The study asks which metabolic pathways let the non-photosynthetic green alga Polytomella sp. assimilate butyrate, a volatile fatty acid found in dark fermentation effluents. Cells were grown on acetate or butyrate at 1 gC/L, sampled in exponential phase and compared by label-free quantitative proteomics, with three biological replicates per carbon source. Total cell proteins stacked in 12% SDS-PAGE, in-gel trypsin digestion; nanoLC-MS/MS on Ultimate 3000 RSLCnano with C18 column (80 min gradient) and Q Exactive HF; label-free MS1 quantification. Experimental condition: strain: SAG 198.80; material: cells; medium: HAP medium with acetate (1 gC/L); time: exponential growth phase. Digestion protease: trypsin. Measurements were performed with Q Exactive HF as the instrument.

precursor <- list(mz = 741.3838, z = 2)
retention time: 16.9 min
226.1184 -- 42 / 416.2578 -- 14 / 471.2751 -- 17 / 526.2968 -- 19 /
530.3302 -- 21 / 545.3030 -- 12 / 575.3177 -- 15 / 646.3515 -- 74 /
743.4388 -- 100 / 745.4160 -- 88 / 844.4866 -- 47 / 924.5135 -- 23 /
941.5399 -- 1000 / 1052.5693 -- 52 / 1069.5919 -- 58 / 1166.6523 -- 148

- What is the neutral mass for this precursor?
  Evaluating 2 × (m/z − 1.00728) gives 1480.753 Da.

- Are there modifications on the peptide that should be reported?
  No reportable modification.

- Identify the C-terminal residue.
  Arginine, i.e. R.

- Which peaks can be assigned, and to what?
  416.26 [y3 +QIR], 545.30 [y4 +E], 646.35 [y5 +T], 745.42 [y6 +V], 844.49 [y7 +V], 941.54 [y8 +P], 471.28 [y8++], 1069.59 [y9 +Q], 1166.65 [y10 +P], 924.51 [y8-NH3], 1052.57 [y9-NH3], 526.30 [y9-H2O++], 575.32 [y10-NH3++], 226.12 [PQ internal]

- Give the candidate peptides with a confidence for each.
  1. ADEPQPVVTEQIR	secure

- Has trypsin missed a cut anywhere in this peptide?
  None present.

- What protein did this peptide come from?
  adenylate kinase (PPAR00522_LOCUS13274, A0A7S0V1Q0, Polytomella parva), residues 223 to 235.

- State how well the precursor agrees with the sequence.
  Since the calculated m/z is 741.3834, the error works out to +0.6 ppm.